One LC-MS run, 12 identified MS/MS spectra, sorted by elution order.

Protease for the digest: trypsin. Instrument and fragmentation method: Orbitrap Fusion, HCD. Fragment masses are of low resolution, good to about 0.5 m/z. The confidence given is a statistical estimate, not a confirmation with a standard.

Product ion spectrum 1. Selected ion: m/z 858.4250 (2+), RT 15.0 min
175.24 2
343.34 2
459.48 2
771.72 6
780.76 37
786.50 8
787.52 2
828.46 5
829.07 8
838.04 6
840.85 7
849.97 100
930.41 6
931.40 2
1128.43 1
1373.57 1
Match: RGESSGPDVSREGVQR
Assignment confidence: fairly high
Other candidates: none
Peaks accounted for:
ion	m/z
y1	175.24
y4	459.48
y8	930.41
y15++	780.76
b3	343.34
b8	786.50
b8 isotope	787.52
y8 isotope	931.40

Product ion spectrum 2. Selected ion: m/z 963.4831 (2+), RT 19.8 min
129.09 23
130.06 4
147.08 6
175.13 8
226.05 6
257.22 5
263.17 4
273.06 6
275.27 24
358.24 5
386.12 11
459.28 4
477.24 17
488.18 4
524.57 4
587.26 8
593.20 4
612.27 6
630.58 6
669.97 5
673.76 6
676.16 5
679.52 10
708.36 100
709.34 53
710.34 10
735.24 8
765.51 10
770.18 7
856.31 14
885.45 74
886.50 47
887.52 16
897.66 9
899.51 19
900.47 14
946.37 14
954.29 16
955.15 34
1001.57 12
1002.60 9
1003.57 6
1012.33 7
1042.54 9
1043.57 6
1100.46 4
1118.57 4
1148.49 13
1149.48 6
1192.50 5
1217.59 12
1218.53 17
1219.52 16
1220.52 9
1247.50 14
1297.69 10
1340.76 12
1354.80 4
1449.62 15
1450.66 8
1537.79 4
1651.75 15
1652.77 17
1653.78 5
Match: ASNLLYTRNDVSDSDKK
Assignment confidence: fairly high
Other candidates: none
Peaks accounted for:
ion	m/z
y1	147.08
y2	275.27
y4	477.24
b3	273.06
b4	386.12
b10	1148.49
b13	1449.62
b15	1651.75
y1-H2O	129.09
y2-H2O	257.22
y4-H2O	459.28
a4	358.24
a7	735.24
b11 or y11-NH3	1247.50
prec-H2O++	954.29
b10 isotope	1149.48
b13 isotope	1450.66
b15 isotope	1652.77

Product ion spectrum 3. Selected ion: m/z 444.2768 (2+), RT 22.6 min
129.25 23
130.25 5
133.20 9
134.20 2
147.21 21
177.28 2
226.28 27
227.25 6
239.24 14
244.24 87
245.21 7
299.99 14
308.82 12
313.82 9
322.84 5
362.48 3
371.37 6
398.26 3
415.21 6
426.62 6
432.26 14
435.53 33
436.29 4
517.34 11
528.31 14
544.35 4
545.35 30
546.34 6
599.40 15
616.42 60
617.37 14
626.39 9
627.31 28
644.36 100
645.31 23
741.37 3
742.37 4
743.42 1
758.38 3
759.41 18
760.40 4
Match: QFRLVPK
Assignment confidence: high
Other candidates: none
Peaks accounted for:
ion	m/z
y1	147.21
y2	244.24
y6	759.41
b3	432.26
b4	545.35
b5	644.36
b6	741.37
y1-H2O	129.25
y2-H2O	226.28
y6-NH3	742.37
b3-NH3	415.21
b4-NH3	528.31
b5-H2O	626.39
b5-NH3	627.31
a4	517.34
prec-H2O++	435.53
b4 isotope	546.34
b5 isotope	645.31
y6-NH3 isotope	743.42
y6 isotope	760.40

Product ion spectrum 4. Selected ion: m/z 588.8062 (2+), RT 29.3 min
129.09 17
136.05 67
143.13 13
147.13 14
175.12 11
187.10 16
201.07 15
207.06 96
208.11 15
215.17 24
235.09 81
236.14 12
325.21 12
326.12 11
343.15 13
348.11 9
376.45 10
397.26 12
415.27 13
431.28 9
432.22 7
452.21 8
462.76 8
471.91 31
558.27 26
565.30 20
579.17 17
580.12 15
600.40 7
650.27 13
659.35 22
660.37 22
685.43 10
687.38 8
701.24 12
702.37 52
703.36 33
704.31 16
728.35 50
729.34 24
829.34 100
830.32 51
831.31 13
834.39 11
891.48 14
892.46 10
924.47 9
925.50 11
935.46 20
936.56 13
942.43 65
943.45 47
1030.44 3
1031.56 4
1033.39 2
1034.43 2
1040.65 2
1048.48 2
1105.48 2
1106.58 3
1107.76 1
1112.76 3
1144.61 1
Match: AYLTYFRDK
Assignment confidence: high
Other candidates: none
Peaks accounted for:
ion	m/z
y1	147.13
y4	565.30
y5	728.35
y6	829.34
y6++	415.27
y7	942.43
y7++	471.91
y8	1105.48
b2	235.09
b3	348.11
b8	1030.44
y1-H2O	129.09
y7-H2O	924.47
y7-NH3	925.50
y7-H2O++	462.76
b4-H2O	431.28
a2	207.06
imm(Y)	136.05
y5 isotope	729.34
y6 isotope	830.32
y7 isotope	943.45

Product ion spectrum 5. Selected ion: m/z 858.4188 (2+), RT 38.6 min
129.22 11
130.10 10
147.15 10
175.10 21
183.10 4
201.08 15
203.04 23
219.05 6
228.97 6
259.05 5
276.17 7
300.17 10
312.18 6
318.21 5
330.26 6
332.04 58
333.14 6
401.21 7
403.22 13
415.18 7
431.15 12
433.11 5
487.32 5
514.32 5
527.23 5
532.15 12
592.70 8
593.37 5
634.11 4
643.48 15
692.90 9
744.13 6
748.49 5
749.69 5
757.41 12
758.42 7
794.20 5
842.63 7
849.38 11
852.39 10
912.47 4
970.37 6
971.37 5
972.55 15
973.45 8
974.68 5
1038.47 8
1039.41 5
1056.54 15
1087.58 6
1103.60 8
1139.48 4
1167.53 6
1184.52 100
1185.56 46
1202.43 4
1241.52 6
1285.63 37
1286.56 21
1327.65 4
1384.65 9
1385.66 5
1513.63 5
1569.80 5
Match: MAEVTPDTIRYYEK
Assignment confidence: high
Other candidates: none
Peaks accounted for:
ion	m/z
y1	147.15
y2	276.17
y7	972.55
y8	1087.58
y9	1184.52
y9++	592.70
y10	1285.63
y10++	643.48
y11	1384.65
y11++	692.90
y12	1513.63
y12++	757.41
b2	203.04
b3	332.04
b4	431.15
b5	532.15
b13	1569.80
y2-NH3	259.05
y9-NH3	1167.53
b5-H2O	514.32
a2	175.10
a4	403.22
prec-H2O++	849.38
y7 isotope	973.45
y9 isotope	1185.56
y10 isotope	1286.56
y11 isotope	1385.66

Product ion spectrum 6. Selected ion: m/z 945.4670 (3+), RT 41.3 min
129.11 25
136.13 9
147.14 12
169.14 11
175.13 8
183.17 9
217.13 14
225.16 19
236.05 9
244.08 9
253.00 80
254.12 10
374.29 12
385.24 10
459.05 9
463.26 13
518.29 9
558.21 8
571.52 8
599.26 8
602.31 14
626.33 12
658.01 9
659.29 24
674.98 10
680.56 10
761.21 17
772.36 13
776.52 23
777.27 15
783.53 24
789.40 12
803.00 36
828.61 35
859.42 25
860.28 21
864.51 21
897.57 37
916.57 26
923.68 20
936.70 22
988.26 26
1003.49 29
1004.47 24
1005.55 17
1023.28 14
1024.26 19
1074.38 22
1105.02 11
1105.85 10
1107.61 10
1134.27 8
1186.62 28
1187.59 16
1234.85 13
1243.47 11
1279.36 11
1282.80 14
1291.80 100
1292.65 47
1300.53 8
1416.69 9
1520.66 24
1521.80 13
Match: DHPIYYAGPAKTPEGYASGSLGPTTAGR
Assignment confidence: high
Other candidates: none
Peaks accounted for:
ion	m/z
y1	175.13
y6	602.31
y7	659.29
y8	772.36
y9	859.42
y11	1003.49
y12	1074.38
y16	1520.66
y23++	1105.02
y24++	1186.62
y25++	1243.47
y26++	1291.80
b2	253.00
b4	463.26
b5	626.33
b6	789.40
b12++	658.01
y16++ or a6	761.21
b17++ or y10	916.57
y21++ or b19++	988.26
imm(Y)	136.13
y16 isotope	1521.80

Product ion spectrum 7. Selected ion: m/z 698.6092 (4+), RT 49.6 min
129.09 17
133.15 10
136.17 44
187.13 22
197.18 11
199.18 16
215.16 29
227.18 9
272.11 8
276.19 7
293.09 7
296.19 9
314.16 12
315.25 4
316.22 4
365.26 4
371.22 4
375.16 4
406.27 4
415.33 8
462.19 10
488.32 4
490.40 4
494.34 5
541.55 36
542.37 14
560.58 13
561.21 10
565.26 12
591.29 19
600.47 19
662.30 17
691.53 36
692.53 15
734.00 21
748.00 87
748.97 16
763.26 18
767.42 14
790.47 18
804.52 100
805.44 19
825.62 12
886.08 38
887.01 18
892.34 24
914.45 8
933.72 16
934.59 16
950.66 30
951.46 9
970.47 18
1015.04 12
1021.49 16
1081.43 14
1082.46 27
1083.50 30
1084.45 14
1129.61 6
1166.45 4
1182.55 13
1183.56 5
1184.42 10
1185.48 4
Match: AITEQRRPASEAALLYEETAESVEK
Assignment confidence: high
Other candidates: none
Peaks accounted for:
ion	m/z
y2	276.19
y3	375.16
y4	462.19
y5	591.29
y5++	296.19
y6	662.30
y7	763.26
y8	892.34
y9	1021.49
y10	1184.42
b4	415.33
b13++	691.53
b14++	748.00
b15++	804.52
b16++	886.08
b17++	950.66
b18++	1015.04
y1-H2O	129.09
y10-H2O	1166.45
imm(Y)	136.17
y10 isotope	1185.48

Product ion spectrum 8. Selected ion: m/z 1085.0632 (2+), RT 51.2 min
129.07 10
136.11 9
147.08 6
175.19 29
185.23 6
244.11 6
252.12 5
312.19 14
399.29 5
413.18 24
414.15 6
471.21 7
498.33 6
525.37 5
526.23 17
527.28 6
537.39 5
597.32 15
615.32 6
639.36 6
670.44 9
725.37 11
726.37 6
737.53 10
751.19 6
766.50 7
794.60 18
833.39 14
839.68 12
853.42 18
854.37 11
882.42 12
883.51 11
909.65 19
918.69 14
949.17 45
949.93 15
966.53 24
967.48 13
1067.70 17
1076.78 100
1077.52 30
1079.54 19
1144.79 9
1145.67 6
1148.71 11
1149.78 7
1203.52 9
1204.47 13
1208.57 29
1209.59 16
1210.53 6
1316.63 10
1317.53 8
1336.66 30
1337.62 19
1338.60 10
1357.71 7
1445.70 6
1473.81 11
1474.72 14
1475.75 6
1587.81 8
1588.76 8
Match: LGYTFNHQELLQQALTHR
Assignment confidence: high
Other candidates: none
Peaks accounted for:
ion	m/z
y1	175.19
y2	312.19
y3	413.18
y4	526.23
y5	597.32
y6	725.37
y7	853.42
y8	966.53
y9	1079.54
y10	1208.57
y11	1336.66
y12	1473.81
y12++	737.53
y13	1587.81
y13++	794.60
y15++	918.69
b7	833.39
b10	1203.52
b11	1316.63
y15-H2O++	909.65
imm(Y)	136.11
y3 isotope	414.15
y4 isotope	527.28
y6 isotope	726.37
y7 isotope	854.37
y8 isotope	967.48
y10 isotope	1209.59
b11 isotope	1317.53
y11 isotope	1337.62
y13 isotope	1588.76

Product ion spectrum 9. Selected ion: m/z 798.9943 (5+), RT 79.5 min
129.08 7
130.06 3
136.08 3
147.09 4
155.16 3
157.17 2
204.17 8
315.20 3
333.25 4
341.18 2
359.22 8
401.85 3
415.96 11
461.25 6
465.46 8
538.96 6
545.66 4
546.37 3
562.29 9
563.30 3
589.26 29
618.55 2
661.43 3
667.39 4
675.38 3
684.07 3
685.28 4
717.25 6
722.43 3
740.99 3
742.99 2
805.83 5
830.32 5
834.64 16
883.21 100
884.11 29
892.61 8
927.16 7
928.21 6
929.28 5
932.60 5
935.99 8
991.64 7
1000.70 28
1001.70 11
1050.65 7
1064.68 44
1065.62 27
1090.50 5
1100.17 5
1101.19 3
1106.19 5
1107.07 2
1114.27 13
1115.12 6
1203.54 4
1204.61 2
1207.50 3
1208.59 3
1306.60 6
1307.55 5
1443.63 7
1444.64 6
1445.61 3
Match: MRHYEIVFMVHPDQSEQVPGMIERYTAAITGAEGK
Assignment confidence: high
Other candidates: none
Peaks accounted for:
ion	m/z
y1	147.09
y2	204.17
y3	333.25
y5	461.25
y6	562.29
y7	675.38
y15++	805.83
y16++	834.64
y17++	883.21
y17+++	589.26
y18++	932.60
b5	717.25
b5++	359.22
b6	830.32
b6++	415.96
b9	1207.50
b10	1306.60
b11	1443.63
b11++	722.43
b14++	892.61
b15++	935.99
b16++	1000.70
b17++	1064.68
b18++	1114.27
y1-H2O	129.08
y3-H2O	315.20
imm(Y)	136.08
y6 isotope	563.30
b9 isotope	1208.59
b10 isotope	1307.55
b11 isotope	1444.64

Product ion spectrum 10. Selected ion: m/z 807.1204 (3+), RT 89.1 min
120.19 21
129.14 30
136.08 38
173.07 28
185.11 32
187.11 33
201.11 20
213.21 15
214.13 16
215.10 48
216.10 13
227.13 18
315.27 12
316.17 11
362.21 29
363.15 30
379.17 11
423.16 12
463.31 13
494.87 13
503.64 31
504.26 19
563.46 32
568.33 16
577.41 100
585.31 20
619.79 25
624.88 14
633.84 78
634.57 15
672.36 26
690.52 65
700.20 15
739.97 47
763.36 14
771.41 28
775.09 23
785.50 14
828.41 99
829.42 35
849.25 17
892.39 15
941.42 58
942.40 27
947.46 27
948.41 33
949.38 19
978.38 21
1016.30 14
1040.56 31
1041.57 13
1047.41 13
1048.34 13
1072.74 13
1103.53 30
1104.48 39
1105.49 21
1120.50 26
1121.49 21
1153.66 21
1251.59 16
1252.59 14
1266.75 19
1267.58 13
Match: ERHQIVENFLLVLGVSPEIAR
Assignment confidence: high
Other candidates: none
Peaks accounted for:
ion	m/z
y5	585.31
y6	672.36
y7	771.41
y8	828.41
y9	941.42
y10	1040.56
y11	1153.66
y12	1266.75
b3	423.16
b6	763.36
b7	892.39
b8++	503.64
b11++	690.52
b12++	739.97
y11++ or b9++	577.41
b10-H2O++ or y12-H2O++	624.88
y12++ or b10++	633.84
imm(F)	120.19
y8 isotope	829.42
y9 isotope	942.40
y10 isotope	1041.57
y12 isotope	1267.58

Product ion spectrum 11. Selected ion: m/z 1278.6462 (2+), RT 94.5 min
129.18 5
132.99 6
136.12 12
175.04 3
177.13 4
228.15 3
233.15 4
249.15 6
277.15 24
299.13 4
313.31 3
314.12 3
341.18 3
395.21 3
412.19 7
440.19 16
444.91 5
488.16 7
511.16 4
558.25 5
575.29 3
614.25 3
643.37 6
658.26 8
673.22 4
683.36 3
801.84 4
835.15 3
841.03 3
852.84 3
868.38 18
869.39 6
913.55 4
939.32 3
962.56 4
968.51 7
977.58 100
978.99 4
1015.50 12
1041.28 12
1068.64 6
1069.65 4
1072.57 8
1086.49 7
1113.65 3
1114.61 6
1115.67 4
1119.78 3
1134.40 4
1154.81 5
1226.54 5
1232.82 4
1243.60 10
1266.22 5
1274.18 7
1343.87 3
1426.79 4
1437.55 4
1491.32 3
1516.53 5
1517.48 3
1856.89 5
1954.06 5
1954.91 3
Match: LYYYPPDSNTVEVFPIGIGQAGR
Assignment confidence: high
Other candidates: none
Peaks accounted for:
ion	m/z
y1	175.04
y5	488.16
y7	658.26
y9	868.38
y10	1015.50
y11	1114.61
y12	1243.60
y18	1856.89
y19	1954.06
y19++	977.58
b2	277.15
b3	440.19
y12-NH3	1226.54
y14-NH3	1426.79
a2	249.15
a3	412.19
a4	575.29
imm(Y)	136.12
y9 isotope	869.39
y11 isotope	1115.67
y19 isotope	1954.91

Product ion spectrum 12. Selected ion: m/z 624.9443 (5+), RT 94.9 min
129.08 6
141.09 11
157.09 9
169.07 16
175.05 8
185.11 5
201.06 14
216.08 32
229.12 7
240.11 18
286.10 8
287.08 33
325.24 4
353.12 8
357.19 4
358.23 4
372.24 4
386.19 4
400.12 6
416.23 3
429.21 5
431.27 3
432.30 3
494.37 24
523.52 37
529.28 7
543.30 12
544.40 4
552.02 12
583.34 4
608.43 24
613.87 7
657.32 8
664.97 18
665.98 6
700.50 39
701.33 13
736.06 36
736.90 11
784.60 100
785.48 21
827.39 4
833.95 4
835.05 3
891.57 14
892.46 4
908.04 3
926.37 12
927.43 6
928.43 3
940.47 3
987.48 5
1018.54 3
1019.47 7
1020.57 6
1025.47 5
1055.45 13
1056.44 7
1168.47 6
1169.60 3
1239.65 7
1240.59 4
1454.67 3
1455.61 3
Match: SQAIEGLVKANDIDVPAALIDSEIDVLRR
Assignment confidence: high
Other candidates: none
Peaks accounted for:
ion	m/z
y1	175.05
y4	543.30
y6++	386.19
y8	987.48
y8++	494.37
y9++	552.02
y10++	608.43
y12++	700.50
y13++	736.06
y14++	784.60
y14+++	523.52
y15++	833.95
y16++	891.57
b2	216.08
b3	287.08
b4	400.12
b5	529.28
b9	926.37
b12++	613.87
b14	1454.67
y1-H2O	157.09
y11++ or y18-H2O+++	664.97
y4 isotope	544.40
b9 isotope	927.43
b14 isotope	1455.61